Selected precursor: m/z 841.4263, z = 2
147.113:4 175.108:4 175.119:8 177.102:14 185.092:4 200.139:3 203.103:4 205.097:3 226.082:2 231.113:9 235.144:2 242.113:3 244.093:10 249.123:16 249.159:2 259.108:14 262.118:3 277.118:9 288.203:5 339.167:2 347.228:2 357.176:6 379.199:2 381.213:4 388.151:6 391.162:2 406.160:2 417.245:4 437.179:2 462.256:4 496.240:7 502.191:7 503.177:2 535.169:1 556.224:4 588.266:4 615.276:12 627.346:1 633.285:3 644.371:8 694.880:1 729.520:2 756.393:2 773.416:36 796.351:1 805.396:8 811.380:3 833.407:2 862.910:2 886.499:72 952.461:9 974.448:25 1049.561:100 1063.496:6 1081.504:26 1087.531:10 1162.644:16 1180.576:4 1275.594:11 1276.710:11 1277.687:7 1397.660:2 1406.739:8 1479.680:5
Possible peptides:
- EFENLYIENLELR 99%
Modified residues: none
Elemental formula: C76H116N18O25
Bonds covered: 10 of 12
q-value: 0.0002
Species: Mus musculus
Neutral mass: 1680.838 Da
Residues the ladder does not order: E1-F2, N9-L10
Peak identities: 175.119 (y1), 226.082 (internal EN-H2O), 244.093 (internal EN), 249.123 (a2), 259.108 (b2-H2O), 277.118 (b2), 288.203 (y2), 339.167 (internal ENL-H2O), 357.176 (internal ENL), 388.151 (b3-H2O), 391.162 (internal FEN), 406.160 (b3), 417.245 (y3), 502.191 (b4-H2O), 503.177 (b4-NH3), 615.276 (b5-H2O), 627.346 (y5-NH3), 633.285 (b5), 644.371 (y5), 756.393 (y6-NH3), 773.416 (y6), 796.351 (b6), 886.499 (y7), 1049.561 (y8), 1162.644 (y9)

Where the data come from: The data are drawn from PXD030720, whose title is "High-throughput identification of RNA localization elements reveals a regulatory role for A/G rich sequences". Origin (species): Mus musculus. The sample: material: RNA pull-down eluate from differentiated neuronal cell lysate; extract: desthiobiotinylated RNA affinity purification. Peptides were produced with trypsin as the protease. Data were collected on Q Exactive HF. The peak lists were processed by MaxQuant, which moves fragments of known charge to their 1+ m/z.